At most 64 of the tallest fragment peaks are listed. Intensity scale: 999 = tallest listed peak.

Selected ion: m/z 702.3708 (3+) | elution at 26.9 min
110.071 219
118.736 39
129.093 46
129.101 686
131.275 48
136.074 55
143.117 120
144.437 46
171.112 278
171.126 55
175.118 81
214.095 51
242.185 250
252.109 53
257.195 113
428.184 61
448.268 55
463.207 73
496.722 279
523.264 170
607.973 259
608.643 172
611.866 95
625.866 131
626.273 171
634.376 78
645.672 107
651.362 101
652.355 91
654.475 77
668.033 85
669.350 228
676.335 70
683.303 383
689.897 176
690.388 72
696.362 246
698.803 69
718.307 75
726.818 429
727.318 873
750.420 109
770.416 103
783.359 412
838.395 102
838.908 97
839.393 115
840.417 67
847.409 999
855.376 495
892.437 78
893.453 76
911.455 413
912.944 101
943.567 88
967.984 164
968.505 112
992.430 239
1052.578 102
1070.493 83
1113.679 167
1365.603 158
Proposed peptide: VAIKKISPFEHQTYC(cam)QR [0.99]
Molecular formula: C94H149N27O26S; Share of listed intensity explained: 67%; Bond coverage: 13 of 16; Order not fixed by the main ion series: P8-E10, C15-Q16
Peaks accounted for:
ion	m/z
y1+ +R	175.118
y3+ +C(cam)Q	463.207
y4+ +Y	626.273
y5+ +T	727.318
y6+ +Q	855.376
y7+ +H	992.430
y7++	496.722
y10+ +PFE	1365.603
y10++	683.303
y11++ +S	726.818
y12++ +I	783.359
y13++ +K	847.409
y14++ +K	911.455
y14+++	607.973
y15+++ +I	645.672
y16+++ +A	669.350
b2+ +VA	171.112
b11++	625.866
b12++ +Q	689.897
y11-NH3++	718.307
y13-H2O++	838.395
b15-NH3++	893.453
a2+	143.117
precursor-H2O+++	696.362
IK internal	242.185
KK internal	257.195
immonium H	110.071
immonium Y	136.074

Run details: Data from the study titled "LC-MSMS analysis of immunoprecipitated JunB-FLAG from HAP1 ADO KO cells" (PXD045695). Organism of origin: Homo sapiens. Sample details: strain: HAP1; material: cells; genotype: ADO knockout, transfected with JUNB-FLAG plasmid; health: chronic myelogenous leukemia derived cell line; treatment: non-targeting control siRNA; dose: 25 nM siRNA; medium: IMDM; extract: JUNB-FLAG immunoprecipitation (Flag-Trap), Arg-C digest. Fragmentation: HCD; instrument: Orbitrap Eclipse.